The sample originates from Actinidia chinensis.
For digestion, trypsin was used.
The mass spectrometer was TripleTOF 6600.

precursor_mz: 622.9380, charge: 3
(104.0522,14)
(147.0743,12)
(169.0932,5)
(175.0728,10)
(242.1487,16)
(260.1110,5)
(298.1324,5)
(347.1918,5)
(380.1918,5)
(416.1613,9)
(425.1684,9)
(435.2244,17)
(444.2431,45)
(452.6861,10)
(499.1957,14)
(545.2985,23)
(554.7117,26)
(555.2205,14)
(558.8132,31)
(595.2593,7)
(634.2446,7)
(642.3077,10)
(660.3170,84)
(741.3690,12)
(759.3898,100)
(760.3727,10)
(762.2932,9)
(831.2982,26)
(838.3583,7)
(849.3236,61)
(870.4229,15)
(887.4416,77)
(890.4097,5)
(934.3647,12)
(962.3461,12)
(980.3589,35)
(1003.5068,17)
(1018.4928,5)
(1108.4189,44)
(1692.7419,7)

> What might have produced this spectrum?
SSGDKDGDSMQVDTPAEK
Match confidence: secure, 99%
Could also be: none in contention

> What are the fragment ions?
104.0522 Imm-M, 147.0743 a2, 175.0728 b2, 347.1918 y3, 380.1918 y7^2, 416.1613 b9-H2O^2, 425.1684 b9^2, 435.2244 y8-H2O^2, 444.2431 y4, 545.2985 y5, 554.7117 b11^2, 642.3077 y6-H2O, 660.3170 y6, 741.3690 y7-H2O, 759.3898 y7, 762.2932 b8, 831.2982 b9-H2O, 838.3583 y16-NH3^2, 849.3236 b9, 870.4229 y8-NH3, 887.4416 y8, 962.3461 b10-H2O, 980.3589 b10, 1018.4928 y9, 1108.4189 b11, 1692.7419 y16

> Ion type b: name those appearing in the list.
b2, b8, b9, b10 and b11.